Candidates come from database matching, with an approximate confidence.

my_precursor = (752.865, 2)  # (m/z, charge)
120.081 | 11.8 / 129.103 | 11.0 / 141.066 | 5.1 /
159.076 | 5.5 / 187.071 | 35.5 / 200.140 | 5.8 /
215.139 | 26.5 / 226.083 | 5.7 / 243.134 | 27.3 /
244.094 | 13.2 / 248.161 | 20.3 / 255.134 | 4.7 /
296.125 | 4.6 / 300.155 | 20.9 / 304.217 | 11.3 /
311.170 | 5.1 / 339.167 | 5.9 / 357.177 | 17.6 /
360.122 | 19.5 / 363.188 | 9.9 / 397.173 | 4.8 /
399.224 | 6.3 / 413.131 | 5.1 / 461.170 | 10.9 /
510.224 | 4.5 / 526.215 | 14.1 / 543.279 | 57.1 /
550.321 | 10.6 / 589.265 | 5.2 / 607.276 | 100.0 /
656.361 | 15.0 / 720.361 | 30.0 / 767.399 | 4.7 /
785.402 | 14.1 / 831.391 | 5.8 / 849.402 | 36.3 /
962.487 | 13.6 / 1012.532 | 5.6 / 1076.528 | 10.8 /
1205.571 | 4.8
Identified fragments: 248.161 = y2 +TK | 363.188 = y3 +D | 510.224 = y4 +M[+15.9949] | 607.276 = y5 +P | 720.361 = y6 +L | 849.402 = y7 +E | 962.487 = y8 +I | 1076.528 = y9 +N | 1205.571 = y10 +E | 187.071 = b2 +GE | 300.155 = b3 +I | 129.103 = y1-H2O | 543.279 = y5-CH4SO | 589.265 = y5-H2O | 656.361 = y6-CH4SO | 785.402 = y7-CH4SO | 831.391 = y7-H2O | 1012.532 = y9-CH4SO | 526.215 = b5-NH3 | 159.076 = a2 | 215.139 = int. EI-CO | 226.083 = int. EN-H2O | 243.134 = int. EI | 244.094 = int. EN | 339.167 = int. IEN-H2O | 357.177 = int. IEN | 360.122 = int. PM[+15.9949]D | 461.170 = int. PM[+15.9949]DT
Rank 1: GEIENIELPM[+15.9949]DTK - strong, 90% / GEIENIELP[+15.9949]MDTK - very weak, 10%
Calculated mass: 1503.7127 Da
Explained intensity: 87%
Cleavages seen: 10 of 12
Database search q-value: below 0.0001
Source protein: Heterogeneous nuclear ribonucleoprotein D-like (HNRNPDL, O14979)
Location: 257-269
Protein's organism: Homo sapiens
Measured neutral mass: 1503.715 Da
Cleavage: one end was not made by the enzyme

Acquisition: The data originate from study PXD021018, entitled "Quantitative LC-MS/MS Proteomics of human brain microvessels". The specimen is from Homo sapiens. Brain microvessel protein solubilised with sodium deoxycholate, FASP digestion with Lys-C and trypsin, C18 desalting; 180 min reversed-phase gradient on UltiMate 3000 nanoLC coupled to Q Exactive HF, positive mode data-dependent acquisition. Recorded for this sample: material: brain microvessels; extract: tryptic peptides (FASP). Protein digestion was performed with trypsin. The spectra come from Q Exactive HF, and fragmentation was by HCD.